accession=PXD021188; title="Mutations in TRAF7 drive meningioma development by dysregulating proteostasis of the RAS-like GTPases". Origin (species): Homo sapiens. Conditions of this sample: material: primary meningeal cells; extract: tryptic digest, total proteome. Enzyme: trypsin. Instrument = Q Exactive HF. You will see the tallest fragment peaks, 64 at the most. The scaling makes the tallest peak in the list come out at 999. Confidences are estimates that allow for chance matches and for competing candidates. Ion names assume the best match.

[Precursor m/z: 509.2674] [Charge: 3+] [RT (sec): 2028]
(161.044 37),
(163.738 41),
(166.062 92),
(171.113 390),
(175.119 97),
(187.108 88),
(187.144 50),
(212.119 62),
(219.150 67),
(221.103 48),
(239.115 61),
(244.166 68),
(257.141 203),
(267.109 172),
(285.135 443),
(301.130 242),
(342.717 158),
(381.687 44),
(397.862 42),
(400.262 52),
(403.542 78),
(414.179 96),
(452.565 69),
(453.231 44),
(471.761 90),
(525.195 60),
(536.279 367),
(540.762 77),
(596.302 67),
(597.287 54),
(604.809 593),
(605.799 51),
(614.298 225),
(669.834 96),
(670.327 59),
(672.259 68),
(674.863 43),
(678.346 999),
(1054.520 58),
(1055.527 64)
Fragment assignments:
y2 +PK: 244.17
y3 +R: 400.26
y5^2 +QR: 342.72
y7^2 +EE: 471.76
y8^2 +E: 536.28
y9^2 +H: 604.81
y9^3: 403.54
y10^2 +F: 678.35
y10^3: 452.57
b2 +AV: 171.11
y8-NH3: 1054.52
y9-NH3^2: 596.30
y10-NH3^2: 669.83
internal HE-CO: 239.12
internal FH-CO: 257.14
internal HE: 267.11
internal FH: 285.14
internal FHE: 414.18
internal HEEE: 525.20
y8-NH3 M+1: 1055.53
Match: AVFHEEEQRRPK
How sure: 0.99
PTMs: none
Calculated monoisotopic mass: 1524.7797 Da
Error: +0.4 ppm
Intensity explained: 73%
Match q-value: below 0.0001
Protein match: AP-3 complex subunit delta-1 (AP3D1, O14617)
Residues: 643-654
Precursor neutral mass: 1524.780 Da